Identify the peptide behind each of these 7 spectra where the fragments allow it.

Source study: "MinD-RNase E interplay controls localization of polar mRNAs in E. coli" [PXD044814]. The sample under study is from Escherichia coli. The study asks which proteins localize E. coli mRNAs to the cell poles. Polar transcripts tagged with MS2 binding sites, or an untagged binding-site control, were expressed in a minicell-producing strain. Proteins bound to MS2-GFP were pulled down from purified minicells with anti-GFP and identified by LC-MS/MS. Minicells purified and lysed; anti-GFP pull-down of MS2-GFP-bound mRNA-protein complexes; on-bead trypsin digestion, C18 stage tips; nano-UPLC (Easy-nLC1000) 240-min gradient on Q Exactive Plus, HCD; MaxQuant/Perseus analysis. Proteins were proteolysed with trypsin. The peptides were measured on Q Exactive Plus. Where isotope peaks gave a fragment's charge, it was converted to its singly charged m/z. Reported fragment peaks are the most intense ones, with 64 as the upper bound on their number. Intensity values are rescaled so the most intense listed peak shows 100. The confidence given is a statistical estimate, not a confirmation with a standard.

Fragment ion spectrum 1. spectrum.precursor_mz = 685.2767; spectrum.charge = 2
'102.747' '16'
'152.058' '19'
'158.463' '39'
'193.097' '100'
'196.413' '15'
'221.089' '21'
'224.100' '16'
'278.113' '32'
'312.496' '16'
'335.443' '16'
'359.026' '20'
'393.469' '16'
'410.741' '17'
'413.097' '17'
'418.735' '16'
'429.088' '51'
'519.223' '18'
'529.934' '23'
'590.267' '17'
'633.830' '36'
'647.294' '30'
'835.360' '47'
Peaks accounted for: none made
Assignment: no peptide assigned

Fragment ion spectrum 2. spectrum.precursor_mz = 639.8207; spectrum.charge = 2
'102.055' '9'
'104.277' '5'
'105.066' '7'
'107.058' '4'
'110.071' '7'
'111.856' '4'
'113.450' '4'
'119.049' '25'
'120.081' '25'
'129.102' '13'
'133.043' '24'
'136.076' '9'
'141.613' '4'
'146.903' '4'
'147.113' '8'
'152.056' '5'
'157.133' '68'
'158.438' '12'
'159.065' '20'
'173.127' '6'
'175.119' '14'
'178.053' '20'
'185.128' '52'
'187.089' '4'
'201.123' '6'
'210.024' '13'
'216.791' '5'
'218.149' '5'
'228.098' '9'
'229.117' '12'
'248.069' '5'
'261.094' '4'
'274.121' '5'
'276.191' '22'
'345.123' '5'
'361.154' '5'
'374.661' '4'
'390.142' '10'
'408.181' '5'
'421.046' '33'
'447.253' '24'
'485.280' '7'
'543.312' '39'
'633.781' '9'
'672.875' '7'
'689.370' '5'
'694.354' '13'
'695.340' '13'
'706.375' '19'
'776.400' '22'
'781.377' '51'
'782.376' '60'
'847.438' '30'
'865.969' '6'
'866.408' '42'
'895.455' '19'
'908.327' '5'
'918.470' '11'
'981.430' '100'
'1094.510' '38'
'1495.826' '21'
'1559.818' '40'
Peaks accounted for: {"y1": 147.113, "y2": 218.149, "y5": 543.312, "y6": 706.375, "y7": 866.408, "y8": 981.430, "y9": 1094.510, "b2": 185.128, "y1-H2O": 129.102, "y2-NH3": 201.123, "a2": 157.133, "immonium C(cam)": 133.043, "immonium Y": 136.076}
Assignment: ALIDC[+57.0215]YPDIAK (confidence 0.95)

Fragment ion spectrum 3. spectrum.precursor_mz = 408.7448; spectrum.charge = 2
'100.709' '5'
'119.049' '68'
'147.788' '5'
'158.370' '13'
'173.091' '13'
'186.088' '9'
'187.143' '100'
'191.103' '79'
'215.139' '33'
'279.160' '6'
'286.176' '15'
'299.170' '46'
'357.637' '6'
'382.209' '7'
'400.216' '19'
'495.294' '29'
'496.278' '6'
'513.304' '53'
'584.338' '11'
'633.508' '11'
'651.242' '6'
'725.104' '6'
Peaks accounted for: {"y2": 191.103, "b2": 215.139, "b3": 286.176, "b4": 400.216, "b5": 513.304, "y2-H2O": 173.091, "y6-H2O": 584.338, "b4-H2O": 382.209, "b5-H2O": 495.294, "b5-NH3": 496.278, "a2": 187.143, "int(AN)": 186.088, "int(IAN)": 299.170}
Assignment: TIANLLTA (confidence 0.90)

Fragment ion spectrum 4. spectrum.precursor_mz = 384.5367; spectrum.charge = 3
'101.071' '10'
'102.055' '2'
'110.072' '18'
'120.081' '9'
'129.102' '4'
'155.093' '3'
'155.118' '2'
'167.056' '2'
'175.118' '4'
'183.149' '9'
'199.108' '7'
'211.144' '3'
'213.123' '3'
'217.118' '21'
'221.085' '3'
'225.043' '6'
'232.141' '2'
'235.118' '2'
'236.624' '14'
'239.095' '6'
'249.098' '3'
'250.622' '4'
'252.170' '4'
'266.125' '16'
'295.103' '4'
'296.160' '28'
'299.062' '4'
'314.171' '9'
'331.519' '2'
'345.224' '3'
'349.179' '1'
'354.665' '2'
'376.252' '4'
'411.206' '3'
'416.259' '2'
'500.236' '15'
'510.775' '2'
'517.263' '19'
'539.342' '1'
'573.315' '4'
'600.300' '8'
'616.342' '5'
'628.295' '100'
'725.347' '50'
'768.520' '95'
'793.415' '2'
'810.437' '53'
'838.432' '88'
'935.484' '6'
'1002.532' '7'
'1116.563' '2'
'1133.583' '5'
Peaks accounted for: none made
Assignment: no peptide assigned

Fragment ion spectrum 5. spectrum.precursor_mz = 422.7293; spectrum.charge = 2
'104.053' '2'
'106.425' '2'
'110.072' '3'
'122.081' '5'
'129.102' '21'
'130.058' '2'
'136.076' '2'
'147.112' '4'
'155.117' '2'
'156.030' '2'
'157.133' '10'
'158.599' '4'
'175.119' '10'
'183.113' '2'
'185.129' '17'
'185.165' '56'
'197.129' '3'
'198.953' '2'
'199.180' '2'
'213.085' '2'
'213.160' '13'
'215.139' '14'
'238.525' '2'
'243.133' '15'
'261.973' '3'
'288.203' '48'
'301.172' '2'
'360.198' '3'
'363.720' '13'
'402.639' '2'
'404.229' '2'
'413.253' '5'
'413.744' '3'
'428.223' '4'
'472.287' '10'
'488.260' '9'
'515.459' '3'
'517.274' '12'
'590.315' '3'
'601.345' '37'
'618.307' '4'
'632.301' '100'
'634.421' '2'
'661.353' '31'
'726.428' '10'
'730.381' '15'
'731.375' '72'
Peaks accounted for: {"y1": 175.119, "y2": 288.203, "y4": 517.274, "y5": 632.301, "y6": 731.375, "b2": 213.160, "a2": 185.165}
Assignment: IVDNDIR (confidence 0.80) or another sequence or form (confidence 0.20)

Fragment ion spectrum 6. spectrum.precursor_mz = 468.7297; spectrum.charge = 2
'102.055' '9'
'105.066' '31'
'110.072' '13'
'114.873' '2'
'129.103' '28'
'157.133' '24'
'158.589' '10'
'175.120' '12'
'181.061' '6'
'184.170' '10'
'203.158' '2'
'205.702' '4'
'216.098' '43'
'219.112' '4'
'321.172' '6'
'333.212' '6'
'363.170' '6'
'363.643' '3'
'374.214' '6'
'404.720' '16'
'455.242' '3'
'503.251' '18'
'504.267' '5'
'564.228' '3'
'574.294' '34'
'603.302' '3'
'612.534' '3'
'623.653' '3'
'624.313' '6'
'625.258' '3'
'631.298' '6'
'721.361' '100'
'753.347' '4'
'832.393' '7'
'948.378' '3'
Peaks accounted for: {"y1": 175.120, "y3": 374.214, "y4": 503.251, "y5": 574.294, "y6": 721.361, "b2": 216.098, "b3": 363.170, "y7-NH3": 832.393, "int(FA)": 219.112, "immonium E": 102.055}
Assignment: SQFAEAQR (confidence 0.90)

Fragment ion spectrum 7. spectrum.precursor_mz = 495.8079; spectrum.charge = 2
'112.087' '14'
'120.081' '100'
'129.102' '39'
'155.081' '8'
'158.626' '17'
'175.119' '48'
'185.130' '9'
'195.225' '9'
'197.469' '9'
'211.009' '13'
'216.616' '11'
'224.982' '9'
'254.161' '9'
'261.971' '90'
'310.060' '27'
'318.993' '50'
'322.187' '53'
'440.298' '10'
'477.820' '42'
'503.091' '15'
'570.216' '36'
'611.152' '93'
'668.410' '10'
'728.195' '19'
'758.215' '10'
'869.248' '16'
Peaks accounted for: none made
Assignment: unassigned